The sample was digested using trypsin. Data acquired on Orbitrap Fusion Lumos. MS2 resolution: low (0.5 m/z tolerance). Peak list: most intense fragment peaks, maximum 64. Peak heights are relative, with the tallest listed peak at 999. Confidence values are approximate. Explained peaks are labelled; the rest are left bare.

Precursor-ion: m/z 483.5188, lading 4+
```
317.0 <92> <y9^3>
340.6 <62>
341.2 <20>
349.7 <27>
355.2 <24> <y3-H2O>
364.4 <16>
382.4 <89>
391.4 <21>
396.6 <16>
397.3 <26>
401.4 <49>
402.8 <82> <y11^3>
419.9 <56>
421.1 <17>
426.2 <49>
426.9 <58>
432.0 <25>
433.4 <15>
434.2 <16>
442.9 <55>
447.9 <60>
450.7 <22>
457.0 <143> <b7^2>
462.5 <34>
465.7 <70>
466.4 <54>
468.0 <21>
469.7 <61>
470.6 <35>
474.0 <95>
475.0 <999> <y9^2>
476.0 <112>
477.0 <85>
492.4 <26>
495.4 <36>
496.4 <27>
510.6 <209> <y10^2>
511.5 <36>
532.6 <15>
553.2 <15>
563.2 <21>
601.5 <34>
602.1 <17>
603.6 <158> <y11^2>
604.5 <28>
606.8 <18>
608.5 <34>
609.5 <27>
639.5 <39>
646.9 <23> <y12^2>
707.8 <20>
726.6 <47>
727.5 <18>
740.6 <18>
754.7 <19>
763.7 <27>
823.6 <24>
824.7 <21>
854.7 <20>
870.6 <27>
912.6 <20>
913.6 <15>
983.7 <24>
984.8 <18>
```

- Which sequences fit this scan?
  LLHQFSWAPPPGVKPEK
Match confidence: confident

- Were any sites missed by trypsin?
  Missed cleavages: none.